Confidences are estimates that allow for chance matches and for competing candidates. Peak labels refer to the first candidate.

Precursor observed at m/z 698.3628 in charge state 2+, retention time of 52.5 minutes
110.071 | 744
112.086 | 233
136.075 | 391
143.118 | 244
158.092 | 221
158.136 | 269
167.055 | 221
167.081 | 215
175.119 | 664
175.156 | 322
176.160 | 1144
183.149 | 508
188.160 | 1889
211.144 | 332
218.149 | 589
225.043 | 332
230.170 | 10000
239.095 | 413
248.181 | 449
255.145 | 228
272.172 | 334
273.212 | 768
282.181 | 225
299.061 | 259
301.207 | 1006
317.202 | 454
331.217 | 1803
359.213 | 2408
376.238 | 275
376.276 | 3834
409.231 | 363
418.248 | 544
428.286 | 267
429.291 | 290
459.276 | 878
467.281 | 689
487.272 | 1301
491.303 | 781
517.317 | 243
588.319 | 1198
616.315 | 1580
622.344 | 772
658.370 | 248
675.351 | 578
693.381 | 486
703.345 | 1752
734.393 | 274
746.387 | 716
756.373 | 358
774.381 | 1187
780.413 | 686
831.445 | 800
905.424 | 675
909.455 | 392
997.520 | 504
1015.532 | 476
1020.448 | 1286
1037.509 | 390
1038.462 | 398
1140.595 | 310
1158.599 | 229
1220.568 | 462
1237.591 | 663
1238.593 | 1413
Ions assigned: 376.276 [y1 +K(+229.16)] | 491.303 [y2 +D] | 622.344 [y3 +M] | 693.381 [y4 +A] | 780.413 [y5 +S] | 909.455 [y6 +E] | 1037.509 [y7 +Q] | 359.213 [b1 +(+229.16)-E] | 487.272 [b2 +Q] | 616.315 [b3 +E] | 703.345 [b4 +S] | 774.381 [b5 +A] | 905.424 [b6 +M] | 1020.448 [b7 +D] | 756.373 [b5-H2O] | 331.217 [a1] | 459.276 [a2] | 588.319 [a3] | 675.351 [a4] | 746.387 [a5] | 230.170 [whole tag]
Top candidate: (+229.16)-EQESAMDK(+229.16)
Certainty: very strong, 99%
Mods: a TMT 6/10/11-plex tag on the N-terminus and a TMT 6/10/11-plex tag on K8; Mass error: -0.5 ppm; Explained intensity: 61%; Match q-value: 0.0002; Protein: General transcription factor 3C polypeptide 1 (GTF3C1, Q12789); Taxon: Homo sapiens; Observed mass: 1394.711 Da; Order not fixed by the main ion series: none

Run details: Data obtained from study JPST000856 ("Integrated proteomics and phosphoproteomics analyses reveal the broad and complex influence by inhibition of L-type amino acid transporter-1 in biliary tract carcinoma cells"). Sample species: Homo sapiens. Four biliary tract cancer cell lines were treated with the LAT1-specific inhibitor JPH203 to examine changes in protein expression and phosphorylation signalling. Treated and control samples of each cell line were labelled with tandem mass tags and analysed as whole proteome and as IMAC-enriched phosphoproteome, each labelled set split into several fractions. Conditions of this sample: strain: KKU-100; material: biliary tract cancer cells; extract: whole proteome. Protease used: trypsin. Mass spectrometer: Q Exactive.